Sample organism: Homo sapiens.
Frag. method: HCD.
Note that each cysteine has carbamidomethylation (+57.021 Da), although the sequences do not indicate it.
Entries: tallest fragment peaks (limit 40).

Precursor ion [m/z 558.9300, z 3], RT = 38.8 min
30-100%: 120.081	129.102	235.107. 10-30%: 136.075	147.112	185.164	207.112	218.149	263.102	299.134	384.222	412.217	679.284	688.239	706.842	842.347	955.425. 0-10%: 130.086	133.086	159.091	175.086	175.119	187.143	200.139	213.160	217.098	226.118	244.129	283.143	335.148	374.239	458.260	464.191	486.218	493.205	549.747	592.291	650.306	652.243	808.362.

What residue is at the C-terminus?
Lysine, i.e. K.

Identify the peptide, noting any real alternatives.
DFLTDKLYWCDAK (prob. 0.90)

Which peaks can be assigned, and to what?
235.107 a_2; 120.081 F immonium; 129.102 y_1-H2O; 136.075 Y immonium; 263.102 b_2; 842.347 y_6; 218.149 y_2; 147.112 y_1; 679.284 y_5; 706.842 y_11^2; 955.425 y_7; 493.205 y_4; 650.306 y_10^2; 159.091 W immonium; 130.086 y_1-NH3; 244.129 int(DK); 458.260 int(LTDK); 200.139 y_2-H2O

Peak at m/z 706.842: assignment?
That peak, m/z 706.842, is y_11^2: the last 11 residues (LTDKLYWCDAK), charge 2+.